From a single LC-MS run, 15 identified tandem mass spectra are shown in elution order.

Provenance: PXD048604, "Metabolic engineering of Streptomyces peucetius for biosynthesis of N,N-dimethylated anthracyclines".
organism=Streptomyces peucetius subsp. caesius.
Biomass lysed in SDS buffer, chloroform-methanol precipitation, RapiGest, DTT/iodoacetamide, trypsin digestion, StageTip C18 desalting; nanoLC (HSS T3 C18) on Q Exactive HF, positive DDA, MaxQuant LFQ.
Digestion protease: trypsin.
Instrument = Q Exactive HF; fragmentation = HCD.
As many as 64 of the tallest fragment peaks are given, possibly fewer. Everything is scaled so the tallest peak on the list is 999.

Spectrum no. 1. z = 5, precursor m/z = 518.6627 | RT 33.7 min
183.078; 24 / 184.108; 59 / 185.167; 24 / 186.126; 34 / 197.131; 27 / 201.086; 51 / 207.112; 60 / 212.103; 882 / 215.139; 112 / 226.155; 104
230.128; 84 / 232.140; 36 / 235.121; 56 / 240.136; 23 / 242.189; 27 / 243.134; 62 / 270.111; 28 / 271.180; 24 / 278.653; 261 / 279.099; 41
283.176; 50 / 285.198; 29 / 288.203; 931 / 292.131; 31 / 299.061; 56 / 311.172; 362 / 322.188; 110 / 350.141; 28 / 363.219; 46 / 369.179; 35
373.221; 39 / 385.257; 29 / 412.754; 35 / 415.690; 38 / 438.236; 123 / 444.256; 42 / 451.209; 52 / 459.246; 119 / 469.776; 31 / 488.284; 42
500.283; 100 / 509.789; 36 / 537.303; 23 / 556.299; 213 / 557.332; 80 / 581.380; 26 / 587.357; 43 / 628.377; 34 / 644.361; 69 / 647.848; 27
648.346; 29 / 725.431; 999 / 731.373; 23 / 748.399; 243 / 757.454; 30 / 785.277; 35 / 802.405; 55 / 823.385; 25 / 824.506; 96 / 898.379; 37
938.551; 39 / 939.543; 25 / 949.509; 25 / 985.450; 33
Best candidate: IEAESVKAVQEKYQANEDPHFR at M+1
Confidence: 85%
Could also be: something unlisted (15%)
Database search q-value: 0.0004; Protein: Superoxide dismutase, Ni (sodN, A0ABY6IBF2); Precursor neutral mass: 2588.277 Da (M+1 peak)
Marked peaks:
278.653	y4^2
556.299	y4
459.246	y3
215.139	a2
322.188	y2
230.128	y3^2
243.134	b2
985.450	y8
648.346	b12-17^2
647.848	b12-18^2

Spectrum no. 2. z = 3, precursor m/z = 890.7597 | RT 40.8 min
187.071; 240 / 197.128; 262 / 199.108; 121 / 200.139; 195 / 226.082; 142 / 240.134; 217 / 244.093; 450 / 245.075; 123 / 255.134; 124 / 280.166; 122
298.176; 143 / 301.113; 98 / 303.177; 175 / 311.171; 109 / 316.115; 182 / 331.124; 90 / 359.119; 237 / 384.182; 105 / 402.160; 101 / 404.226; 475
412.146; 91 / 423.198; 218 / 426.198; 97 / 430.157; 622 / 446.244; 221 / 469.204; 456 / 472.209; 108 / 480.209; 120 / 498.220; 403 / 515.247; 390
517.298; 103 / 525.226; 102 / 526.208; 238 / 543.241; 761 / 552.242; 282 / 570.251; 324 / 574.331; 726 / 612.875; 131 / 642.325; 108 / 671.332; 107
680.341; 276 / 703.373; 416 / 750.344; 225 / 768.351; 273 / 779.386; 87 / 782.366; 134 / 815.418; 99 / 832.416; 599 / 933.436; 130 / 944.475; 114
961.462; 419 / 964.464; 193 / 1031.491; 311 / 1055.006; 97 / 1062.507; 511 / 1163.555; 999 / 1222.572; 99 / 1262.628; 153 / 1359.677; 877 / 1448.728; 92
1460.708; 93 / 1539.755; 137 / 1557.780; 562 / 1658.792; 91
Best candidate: ADENIPAAGGDTPTPVTTEEEGLTQR at M+1
Confidence: 99%
Could also be: -
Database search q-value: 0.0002; Precursor neutral mass: 2669.257 Da (M+1 peak)
Marked peaks:
1163.555	y10
1359.677	y12
543.241	b5
574.331	y5
430.157	b4
832.416	y7
1557.780	y14
1062.507	y9
404.226	y3
469.204	internal-PAAGGD
244.093	internal-EN
961.462	y8
703.373	y6
515.247	a5
680.341	y12^2
197.128	internal-PV
187.071	b2
359.119	internal-DEN
240.134	internal-PAA
316.115	b3
303.177	y2
1262.628	y11
298.176	internal-TPV
226.082	internal-EN-18
1539.755	y14-18
782.366	b8
245.075	internal-DE
280.166	internal-TPV-18
199.108	internal-TP
671.332	y12-18^2
525.226	b5-18
402.160	a4
301.113	internal-AGGD
1055.006	y21-18^2
412.146	b4-18
331.124	internal-GGDT
779.386	y14^2

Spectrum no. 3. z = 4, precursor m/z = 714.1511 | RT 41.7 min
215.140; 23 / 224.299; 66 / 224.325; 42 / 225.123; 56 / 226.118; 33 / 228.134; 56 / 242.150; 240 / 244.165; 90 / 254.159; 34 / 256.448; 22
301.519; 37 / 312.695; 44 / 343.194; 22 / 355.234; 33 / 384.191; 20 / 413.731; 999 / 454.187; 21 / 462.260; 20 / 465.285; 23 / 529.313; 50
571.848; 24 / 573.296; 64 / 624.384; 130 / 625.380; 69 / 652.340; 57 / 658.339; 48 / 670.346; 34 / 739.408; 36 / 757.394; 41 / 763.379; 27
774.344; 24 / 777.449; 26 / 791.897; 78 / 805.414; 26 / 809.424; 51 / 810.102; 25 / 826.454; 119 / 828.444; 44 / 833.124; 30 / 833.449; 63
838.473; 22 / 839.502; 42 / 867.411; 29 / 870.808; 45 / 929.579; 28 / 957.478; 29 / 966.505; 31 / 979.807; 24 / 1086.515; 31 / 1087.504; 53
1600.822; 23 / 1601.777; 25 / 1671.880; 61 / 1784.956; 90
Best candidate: LQLAGHRPLALVGGATGQIGDPRPTAER at M+2
Confidence: 90%
Could also be: -
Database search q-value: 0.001; Protein: Tyrosine--tRNA ligase (tyrS, A0ABY6I6N4); Precursor neutral mass: 2852.575 Da (M+2 peak)
Marked peaks:
413.731	y7^2
242.150	b2
826.454	y7
791.897	y16^2
573.296	y5
652.340	internal-PRPTAE
225.123	b2-17
809.424	y24^3
529.313	b10^2
870.808	y26^3
254.159	internal-RP
355.234	b3
833.124	y25^3
763.379	y15^2
465.285	b5-18

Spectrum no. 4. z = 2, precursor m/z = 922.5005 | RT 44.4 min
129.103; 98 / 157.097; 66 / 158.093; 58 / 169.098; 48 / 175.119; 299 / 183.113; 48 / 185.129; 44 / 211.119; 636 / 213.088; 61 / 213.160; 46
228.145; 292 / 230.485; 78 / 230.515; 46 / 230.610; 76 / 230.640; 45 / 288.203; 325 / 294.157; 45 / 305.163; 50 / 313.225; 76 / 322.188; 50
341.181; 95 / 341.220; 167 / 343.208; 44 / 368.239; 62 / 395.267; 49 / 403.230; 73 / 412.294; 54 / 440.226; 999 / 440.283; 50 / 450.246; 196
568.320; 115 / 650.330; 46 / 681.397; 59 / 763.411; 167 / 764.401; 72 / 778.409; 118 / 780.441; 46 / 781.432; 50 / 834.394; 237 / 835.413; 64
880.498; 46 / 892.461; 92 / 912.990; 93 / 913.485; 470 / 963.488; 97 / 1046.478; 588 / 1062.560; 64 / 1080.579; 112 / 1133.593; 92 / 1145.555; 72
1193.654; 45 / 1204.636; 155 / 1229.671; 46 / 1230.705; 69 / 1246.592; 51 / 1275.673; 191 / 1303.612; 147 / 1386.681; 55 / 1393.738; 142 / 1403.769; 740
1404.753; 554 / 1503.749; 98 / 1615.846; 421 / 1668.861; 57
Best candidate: ARPDKAAAVAELAEQFR at M+1
Confidence: 99%
Could also be: -
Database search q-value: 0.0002; Precursor neutral mass: 1842.986 Da (M+1 peak)
Marked peaks:
440.226	b4
1403.769	y13
211.119	b2-17
913.485	precursor-17^2
1615.846	y15
175.119	y1
228.145	b2
450.246	y3
1275.673	y12
763.411	y6
1204.636	y11
1393.738	b14
568.320	b5
1080.579	b11
963.488	y8
341.181	internal-PDK
912.990	precursor-18^2
1133.593	y10
892.461	y7
764.401	b8-17
1062.560	y9
213.088	internal-PD
158.093	y1-17
1668.861	b16
781.432	b8
305.163	y2-17
322.188	y2
880.498	b9
650.330	y5
1193.654	b12
185.129	internal-LA

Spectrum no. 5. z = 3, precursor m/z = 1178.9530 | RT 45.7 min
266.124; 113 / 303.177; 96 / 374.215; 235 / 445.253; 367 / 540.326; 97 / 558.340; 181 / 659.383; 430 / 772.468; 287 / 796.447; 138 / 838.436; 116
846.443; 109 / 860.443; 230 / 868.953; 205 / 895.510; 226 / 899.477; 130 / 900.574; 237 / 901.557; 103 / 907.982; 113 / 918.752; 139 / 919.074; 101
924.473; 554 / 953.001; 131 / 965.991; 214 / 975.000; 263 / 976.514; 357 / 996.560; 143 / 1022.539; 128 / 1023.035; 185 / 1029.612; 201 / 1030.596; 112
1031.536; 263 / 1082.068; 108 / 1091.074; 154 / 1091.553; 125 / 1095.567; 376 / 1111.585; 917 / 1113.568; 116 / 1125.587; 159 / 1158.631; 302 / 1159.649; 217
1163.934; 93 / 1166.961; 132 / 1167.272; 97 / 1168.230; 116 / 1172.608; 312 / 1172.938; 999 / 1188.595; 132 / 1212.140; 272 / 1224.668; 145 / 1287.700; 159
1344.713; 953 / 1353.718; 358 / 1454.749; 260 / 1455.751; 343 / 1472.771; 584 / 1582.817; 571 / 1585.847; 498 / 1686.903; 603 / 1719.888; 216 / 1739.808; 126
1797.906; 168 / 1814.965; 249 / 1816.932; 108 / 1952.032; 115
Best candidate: RAALQQQVTDLETQHQTLQGEEEKLTLAAQR at M+1
Confidence: 99%
Could also be: -
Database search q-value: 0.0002; Protein: PspA/IM30 family protein (OGH68_09520, A0ABY6I4D9); Precursor neutral mass: 3533.837 Da (M+1 peak)
Marked peaks:
1172.938	precursor-17^3
1344.713	y12
1111.585	b10
1686.903	y15
1472.771	y13
1582.817	b14
924.473	b16^2
1585.847	y14
659.383	y6
1095.567	b19^2
445.253	y4
1353.718	b12
976.514	y17^2
1455.751	y13-17
1172.608	precursor-18^3
1158.631	y10
772.468	y7
1212.140	y21^2
975.000	b17^2
1031.536	b18^2
1454.749	b13
1814.965	y16
900.574	y8
374.215	y3
860.443	b15^2
895.510	b8
1719.888	b15
965.991	b17-18^2
1029.612	y9
1023.035	b18-17^2
558.340	y5
1287.700	y11
1091.074	y19^2
1224.668	b11
996.560	b9
796.447	b7
1188.595	b21^2
899.477	y16-17^2
1022.539	b18-18^2
1952.032	y17
266.124	internal-QH
907.982	y16^2
1082.068	y19-18^2
540.326	b5
303.177	y2

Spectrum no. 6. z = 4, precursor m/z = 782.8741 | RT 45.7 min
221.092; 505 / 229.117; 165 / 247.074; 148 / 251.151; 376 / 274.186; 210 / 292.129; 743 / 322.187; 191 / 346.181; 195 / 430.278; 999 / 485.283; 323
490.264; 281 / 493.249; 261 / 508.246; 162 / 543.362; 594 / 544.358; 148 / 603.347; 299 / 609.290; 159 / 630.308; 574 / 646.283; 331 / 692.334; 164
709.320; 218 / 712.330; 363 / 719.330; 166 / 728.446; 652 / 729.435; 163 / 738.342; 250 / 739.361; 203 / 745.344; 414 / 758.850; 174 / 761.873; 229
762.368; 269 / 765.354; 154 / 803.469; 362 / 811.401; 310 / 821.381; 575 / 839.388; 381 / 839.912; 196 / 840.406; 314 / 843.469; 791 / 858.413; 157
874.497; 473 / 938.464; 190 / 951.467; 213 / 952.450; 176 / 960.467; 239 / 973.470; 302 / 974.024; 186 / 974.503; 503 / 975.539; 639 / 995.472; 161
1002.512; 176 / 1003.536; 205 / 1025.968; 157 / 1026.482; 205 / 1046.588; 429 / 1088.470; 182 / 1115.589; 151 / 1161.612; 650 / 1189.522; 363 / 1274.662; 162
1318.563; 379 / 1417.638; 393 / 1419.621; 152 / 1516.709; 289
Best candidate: LHAGETETVGESGTQIVVETDDIDHFGNR at M+2
Confidence: 98%
Could also be: -
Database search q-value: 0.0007; Protein: DNA-directed RNA polymerase subunit beta (rpoB, A0ABY6IC83); Precursor neutral mass: 3127.467 Da (M+2 peak)
Marked peaks:
821.381	b8-18
630.308	y5
745.344	y6
1417.638	y12
839.388	b8
1318.563	y11
251.151	b2
1189.522	y10
840.406	y7-18
1516.709	y13
493.249	y4
738.342	b7
960.467	b19-18^2
709.320	y12^2
346.181	y3
322.187	b3
938.464	b9
1088.470	y9
758.850	y13^2
508.246	b5
995.472	b10
609.290	b6
858.413	y7

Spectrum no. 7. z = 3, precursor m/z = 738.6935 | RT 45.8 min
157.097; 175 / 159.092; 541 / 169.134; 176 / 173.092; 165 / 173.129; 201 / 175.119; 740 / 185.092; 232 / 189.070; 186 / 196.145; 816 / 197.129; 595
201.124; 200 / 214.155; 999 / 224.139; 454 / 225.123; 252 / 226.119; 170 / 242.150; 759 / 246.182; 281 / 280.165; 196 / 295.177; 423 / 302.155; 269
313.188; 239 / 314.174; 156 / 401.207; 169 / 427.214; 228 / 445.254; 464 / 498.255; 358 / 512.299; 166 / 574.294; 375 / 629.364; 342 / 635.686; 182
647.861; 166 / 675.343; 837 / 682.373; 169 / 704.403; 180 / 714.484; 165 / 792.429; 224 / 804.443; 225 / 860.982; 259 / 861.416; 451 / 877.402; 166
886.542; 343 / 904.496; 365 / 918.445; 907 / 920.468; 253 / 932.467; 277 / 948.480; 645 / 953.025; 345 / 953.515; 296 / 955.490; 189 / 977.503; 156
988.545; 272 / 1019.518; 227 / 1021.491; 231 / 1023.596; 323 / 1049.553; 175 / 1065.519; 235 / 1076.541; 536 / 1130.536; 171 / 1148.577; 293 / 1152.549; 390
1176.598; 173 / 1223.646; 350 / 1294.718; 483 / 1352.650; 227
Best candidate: ATYC(cam)RPQIASFGWTEAQAR at M+1
Confidence: 99%
Could also be: -
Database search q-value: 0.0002; Precursor neutral mass: 2213.059 Da (M+1 peak)
Marked peaks:
918.445	y8
675.343	y6
175.119	y1
159.092	imm W
445.254	y4
861.416	y7
1152.549	y10
574.294	y5
313.188	internal-QIA
1065.519	y9
1352.650	b12
1130.536	b10-18
877.402	b7
173.092	b2

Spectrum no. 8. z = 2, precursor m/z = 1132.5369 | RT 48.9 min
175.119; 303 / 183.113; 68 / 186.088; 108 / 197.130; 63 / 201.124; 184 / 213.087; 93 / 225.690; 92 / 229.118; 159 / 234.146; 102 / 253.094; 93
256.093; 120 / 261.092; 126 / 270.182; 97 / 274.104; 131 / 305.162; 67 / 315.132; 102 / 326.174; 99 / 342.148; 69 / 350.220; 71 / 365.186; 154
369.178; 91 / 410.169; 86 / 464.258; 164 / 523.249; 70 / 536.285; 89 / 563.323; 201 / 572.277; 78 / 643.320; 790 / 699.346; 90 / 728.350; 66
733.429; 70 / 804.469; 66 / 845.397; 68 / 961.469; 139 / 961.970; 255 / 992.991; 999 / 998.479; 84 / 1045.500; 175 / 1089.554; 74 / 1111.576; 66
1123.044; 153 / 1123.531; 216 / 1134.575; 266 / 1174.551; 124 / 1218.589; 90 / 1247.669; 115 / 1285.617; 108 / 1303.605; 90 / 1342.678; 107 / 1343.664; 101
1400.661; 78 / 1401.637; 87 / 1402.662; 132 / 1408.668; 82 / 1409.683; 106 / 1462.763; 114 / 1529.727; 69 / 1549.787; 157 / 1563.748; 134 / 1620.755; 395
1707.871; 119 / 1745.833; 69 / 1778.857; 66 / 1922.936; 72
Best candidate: YDLGQQRVEELSSDASYFR at M+1
Confidence: 90%
Could also be: -
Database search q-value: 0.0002; Precursor neutral mass: 2263.059 Da (M+1 peak)
Marked peaks:
992.991	y17^2
643.320	y5
1620.755	b14
175.119	y1
1123.531	precursor-17^2
201.124	internal-LS
1045.500	y9
229.118	internal-DL
1123.044	precursor-18^2
1402.662	y12
274.104	internal-SDA
261.092	b2-18
1174.551	y10
256.093	internal-SDA-18
186.088	internal-GQ
1303.605	y11
1218.589	b10
1401.637	b12-17
1400.661	b12-18
572.277	y4
1089.554	b9
523.249	y9^2
183.113	internal-LS-18
305.162	y2-17

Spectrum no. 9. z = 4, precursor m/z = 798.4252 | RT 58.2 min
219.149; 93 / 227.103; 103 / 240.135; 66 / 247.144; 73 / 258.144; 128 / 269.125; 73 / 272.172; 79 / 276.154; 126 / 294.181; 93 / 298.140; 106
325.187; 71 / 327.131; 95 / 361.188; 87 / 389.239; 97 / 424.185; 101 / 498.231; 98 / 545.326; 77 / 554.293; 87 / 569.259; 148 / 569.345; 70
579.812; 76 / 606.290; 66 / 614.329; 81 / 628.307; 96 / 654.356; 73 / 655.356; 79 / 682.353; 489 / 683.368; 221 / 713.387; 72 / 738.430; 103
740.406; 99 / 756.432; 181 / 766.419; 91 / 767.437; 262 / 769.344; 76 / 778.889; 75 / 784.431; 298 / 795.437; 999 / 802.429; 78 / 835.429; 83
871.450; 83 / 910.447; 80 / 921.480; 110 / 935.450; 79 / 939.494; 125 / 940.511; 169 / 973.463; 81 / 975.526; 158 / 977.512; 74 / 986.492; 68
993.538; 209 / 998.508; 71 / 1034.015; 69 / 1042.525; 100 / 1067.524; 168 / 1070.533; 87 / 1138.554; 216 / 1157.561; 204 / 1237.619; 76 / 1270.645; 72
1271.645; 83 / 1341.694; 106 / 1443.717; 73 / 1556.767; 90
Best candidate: ERPDALLPTLGGQTALNTAISMHEQGVLEK at M+1
Confidence: 99%
Could also be: -
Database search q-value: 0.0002; Protein: Carbamoyl phosphate synthase large chain (carB, A0ABY6I2E7); Precursor neutral mass: 3189.672 Da (M+1 peak)
Marked peaks:
795.437	b7
682.353	b6
784.431	y7-18
767.437	a7
993.538	b9
1157.561	y10
975.526	b9-18
569.259	b5
258.144	y2-18
276.154	y2
939.494	y8
921.480	y17^2
1341.694	y12
1042.525	y20^2
498.231	b4
389.239	y3
1556.767	y14
554.293	internal-PTLGGQ
1070.533	y9
1271.645	y11 13C
835.429	y15^2
655.356	a6 13C
802.429	y7
545.326	y5
778.889	y14^2
654.356	a6
269.125	b2-17
1270.645	y11
1034.015	y20-17^2

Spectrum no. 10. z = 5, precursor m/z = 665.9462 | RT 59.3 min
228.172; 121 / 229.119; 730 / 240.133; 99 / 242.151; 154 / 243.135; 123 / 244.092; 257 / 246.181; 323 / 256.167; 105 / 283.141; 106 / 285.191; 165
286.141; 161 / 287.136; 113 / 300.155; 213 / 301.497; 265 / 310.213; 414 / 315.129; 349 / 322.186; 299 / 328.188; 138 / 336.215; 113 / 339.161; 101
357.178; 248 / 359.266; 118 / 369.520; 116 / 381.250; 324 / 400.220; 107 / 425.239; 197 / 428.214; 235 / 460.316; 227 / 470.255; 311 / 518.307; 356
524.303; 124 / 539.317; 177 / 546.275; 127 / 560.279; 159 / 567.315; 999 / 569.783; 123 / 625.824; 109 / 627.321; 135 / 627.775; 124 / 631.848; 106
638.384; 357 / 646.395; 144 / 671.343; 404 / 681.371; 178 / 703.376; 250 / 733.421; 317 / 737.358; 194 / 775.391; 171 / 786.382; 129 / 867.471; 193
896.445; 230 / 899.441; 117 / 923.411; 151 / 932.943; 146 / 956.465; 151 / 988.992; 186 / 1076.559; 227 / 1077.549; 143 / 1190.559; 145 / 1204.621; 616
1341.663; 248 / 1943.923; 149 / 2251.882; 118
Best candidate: LVLDAGAIKDDHTLAYTWHGADEVSWTLVK at M+1
Confidence: 90%
Could also be: -
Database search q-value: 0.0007; Protein: SRPBCC family protein (OGH68_09335, A0ABY6I746); Precursor neutral mass: 3324.695 Da (M+1 peak)
Marked peaks:
1204.621	y11
671.343	y12^2
315.129	internal-DAGA
246.181	y2
733.421	y6
244.092	internal-DAG
1341.663	y12
357.178	internal-LDAG
896.445	y15^2
1076.559	y9
460.316	y4
300.155	internal-LDA
242.151	internal-GAI
646.395	y5
328.188	internal-VLD
228.172	y2-18
359.266	y3

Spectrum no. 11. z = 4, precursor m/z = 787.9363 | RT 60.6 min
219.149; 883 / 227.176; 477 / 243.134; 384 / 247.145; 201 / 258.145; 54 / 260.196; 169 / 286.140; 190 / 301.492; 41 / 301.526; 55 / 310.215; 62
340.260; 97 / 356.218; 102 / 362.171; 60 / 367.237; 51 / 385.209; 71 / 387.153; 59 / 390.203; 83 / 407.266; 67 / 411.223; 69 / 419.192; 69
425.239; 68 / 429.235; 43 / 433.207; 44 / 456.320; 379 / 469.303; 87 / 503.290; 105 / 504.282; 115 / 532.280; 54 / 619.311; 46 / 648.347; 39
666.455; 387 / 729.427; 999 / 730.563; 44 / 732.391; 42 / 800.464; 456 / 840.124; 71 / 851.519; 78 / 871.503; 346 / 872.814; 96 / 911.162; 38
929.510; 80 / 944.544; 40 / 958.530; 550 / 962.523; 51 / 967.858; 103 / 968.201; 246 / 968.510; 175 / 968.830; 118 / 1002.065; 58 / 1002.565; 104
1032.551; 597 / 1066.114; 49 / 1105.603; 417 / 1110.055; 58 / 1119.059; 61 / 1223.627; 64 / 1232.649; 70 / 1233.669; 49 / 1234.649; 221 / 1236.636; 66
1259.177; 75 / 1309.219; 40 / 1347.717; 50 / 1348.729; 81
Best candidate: FVDGIVGDDVKDADGRLHTGITSIPLPVLK at M+1
Confidence: 90%
Could also be: -
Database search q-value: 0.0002; Precursor neutral mass: 3147.716 Da (M+1 peak)
Marked peaks:
219.149	a2
666.455	y6
456.320	y4
247.145	b2
286.140	internal-DGI
260.196	y2
504.282	a5
1002.565	y19^2 13C
967.858	y28^3
872.814	y25^3
929.510	y27^3
851.519	y16^2
1259.177	y24^2
385.209	internal-VDGI
419.192	b4
407.266	internal-PLPV
310.215	internal-LPV
362.171	b3
387.153	internal-VGDD
1002.065	y19^2
532.280	b5
1066.114	y20^2
944.544	y18^2

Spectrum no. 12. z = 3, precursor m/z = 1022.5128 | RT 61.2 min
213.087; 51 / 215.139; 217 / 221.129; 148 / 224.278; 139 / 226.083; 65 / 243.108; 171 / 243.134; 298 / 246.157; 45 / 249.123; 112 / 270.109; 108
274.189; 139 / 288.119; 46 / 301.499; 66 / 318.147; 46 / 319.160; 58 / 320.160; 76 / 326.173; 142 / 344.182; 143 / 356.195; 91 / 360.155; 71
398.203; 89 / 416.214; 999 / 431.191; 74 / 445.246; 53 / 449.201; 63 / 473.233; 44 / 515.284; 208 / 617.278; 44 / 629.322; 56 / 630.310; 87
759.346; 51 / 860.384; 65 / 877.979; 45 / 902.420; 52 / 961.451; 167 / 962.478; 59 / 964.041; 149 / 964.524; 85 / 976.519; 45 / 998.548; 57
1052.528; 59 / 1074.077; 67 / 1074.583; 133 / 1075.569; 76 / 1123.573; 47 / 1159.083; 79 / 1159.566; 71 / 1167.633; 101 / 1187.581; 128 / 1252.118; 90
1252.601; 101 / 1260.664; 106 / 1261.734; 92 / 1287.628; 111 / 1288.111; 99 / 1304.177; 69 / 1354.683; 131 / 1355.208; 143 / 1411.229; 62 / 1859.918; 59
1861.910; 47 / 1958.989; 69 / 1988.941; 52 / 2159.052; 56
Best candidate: LETFAEGPVELVRGDEFTITTEDVPGDK at M+1
Confidence: 90%
Could also be: -
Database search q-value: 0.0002; Precursor neutral mass: 3064.517 Da (M+1 peak)
Marked peaks:
416.214	y4
243.134	b2
215.139	a2
515.284	y5
961.451	y9
221.129	internal-TF-28
344.182	b3
326.173	b3-18
1187.581	y22^2
249.123	internal-TF
1287.628	y24^2
270.109	internal-PGD
1252.118	y23^2
398.203	y4-18
630.310	y6
1159.083	y21^2
320.160	internal-TFA
860.384	y8
449.201	internal-ETFA
1052.528	b19^2
319.160	y3
759.346	y7
1861.910	y17-17
473.233	b4-18

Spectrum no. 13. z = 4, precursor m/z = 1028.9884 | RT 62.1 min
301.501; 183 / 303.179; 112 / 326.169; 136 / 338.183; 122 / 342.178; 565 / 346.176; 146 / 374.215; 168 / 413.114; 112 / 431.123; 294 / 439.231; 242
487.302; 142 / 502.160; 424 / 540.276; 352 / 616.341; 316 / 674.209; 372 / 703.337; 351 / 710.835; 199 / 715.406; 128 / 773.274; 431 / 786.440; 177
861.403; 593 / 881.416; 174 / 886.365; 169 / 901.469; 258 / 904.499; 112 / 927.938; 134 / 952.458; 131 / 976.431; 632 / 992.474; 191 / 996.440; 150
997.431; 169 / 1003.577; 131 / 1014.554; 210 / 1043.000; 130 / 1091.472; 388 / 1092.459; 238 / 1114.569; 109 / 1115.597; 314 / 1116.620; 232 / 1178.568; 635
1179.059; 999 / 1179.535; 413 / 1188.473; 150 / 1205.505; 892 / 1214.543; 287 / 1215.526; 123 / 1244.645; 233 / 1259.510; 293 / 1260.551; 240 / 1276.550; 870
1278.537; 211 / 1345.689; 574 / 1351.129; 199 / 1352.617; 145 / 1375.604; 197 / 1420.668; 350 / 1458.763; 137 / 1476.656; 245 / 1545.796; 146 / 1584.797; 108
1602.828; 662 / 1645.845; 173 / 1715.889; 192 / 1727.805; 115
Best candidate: C(cam)ATDAGDVIKAEKDGVIQEVSADYVTVANDDGTYTTYR at M+2
Confidence: 90%
Could also be: -
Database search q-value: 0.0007; Precursor neutral mass: 4111.924 Da (M+2 peak)
Marked peaks:
1205.505	y10
1276.550	y11
1178.568	b23-17^2
976.431	y8
861.403	y7
1091.472	y9
540.276	y4
703.337	y5
1259.510	y11-17
1214.543	b12-17
1476.656	y13
439.231	y3
1375.604	y12
992.474	b19-17^2
997.431	y18-18^2
1188.473	y10-17
927.938	b18-17^2
338.183	y2

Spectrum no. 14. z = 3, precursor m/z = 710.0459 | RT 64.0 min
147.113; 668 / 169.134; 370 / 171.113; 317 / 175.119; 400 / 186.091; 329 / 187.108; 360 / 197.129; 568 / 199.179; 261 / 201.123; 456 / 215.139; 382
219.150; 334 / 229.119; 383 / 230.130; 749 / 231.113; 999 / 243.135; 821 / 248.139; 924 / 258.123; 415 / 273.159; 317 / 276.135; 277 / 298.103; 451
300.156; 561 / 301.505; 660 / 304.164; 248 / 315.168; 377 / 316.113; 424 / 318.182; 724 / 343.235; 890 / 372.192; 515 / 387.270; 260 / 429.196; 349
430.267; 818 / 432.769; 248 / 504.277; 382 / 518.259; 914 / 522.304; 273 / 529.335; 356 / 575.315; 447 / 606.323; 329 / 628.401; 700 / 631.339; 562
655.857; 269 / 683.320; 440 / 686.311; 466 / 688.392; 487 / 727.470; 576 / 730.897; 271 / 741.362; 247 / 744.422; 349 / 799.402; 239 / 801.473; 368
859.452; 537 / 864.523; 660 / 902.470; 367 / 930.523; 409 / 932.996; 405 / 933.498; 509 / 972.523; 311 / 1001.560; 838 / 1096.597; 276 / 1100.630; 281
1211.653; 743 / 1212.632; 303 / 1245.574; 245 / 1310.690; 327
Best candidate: QFLEADLVDTMHVVVSPVK at M+1
Confidence: 99%
Could also be: -
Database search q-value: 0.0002; Precursor neutral mass: 2127.116 Da (M+1 peak)
Marked peaks:
248.139	a2
518.259	b4
343.235	y3
430.267	y4
1211.653	y11
628.401	y6
147.113	y1
864.523	y8
727.470	y7
300.156	internal-ADL
372.192	b3-17
686.311	b6-18
298.103	internal-EAD-18
316.113	internal-EAD
258.123	b2-18
529.335	y5
429.196	internal-LEAD
606.323	y11^2
1310.690	y12
276.135	b2
1096.597	y10
655.857	y12^2
432.769	y8^2
741.362	b13-18^2
1245.574	b11-18
799.402	b7-18

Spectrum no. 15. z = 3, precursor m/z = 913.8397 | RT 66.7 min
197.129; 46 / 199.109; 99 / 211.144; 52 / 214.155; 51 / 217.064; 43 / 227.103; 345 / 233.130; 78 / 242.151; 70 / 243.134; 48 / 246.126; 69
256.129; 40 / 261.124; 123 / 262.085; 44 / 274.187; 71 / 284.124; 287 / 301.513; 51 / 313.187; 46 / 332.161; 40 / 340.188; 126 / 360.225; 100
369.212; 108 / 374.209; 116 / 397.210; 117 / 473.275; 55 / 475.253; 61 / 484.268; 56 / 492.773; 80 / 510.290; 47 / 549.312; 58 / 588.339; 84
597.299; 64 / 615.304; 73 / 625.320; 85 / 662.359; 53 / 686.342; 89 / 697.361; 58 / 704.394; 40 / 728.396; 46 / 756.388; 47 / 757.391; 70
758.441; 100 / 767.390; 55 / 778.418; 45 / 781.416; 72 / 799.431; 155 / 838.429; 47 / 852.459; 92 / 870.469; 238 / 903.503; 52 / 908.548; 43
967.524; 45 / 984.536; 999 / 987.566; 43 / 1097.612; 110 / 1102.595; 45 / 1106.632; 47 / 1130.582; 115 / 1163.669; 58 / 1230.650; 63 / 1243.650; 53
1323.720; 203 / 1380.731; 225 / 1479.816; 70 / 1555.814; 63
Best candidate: GSGSVQLALAPYLVGPELPEGLLDAAAK at M+3
Confidence: 90%
Could also be: -
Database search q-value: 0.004; Protein: CbiX/SirB N-terminal domain-containing protein (OGH68_04350, A0ABY6I426); Precursor neutral mass: 2738.497 Da (M+3 peak)
Marked peaks:
984.536	y10
227.103	internal-PE
284.124	internal-GPE
870.469	y9-17
1380.731	y14
1323.720	y13
340.188	internal-PEL
261.124	internal-PY
397.210	internal-GPEL
374.209	internal-PYL
1097.612	y11
360.225	y4
758.441	y8
199.109	internal-PE-28
625.320	internal-PEGLLD
588.339	y6
492.773	y10^2
233.130	internal-PY-28
1479.816	y15
242.151	internal-QL
475.253	y5
549.312	y11^2
484.268	y10-17^2
473.275	internal-PYLV
662.359	y13^2
211.144	internal-LP
214.155	internal-QL-28
243.134	internal-EL
510.290	internal-PEGLL
313.187	internal-QLA
1102.595	y22-17^2
967.524	y10-17
332.161	internal-APY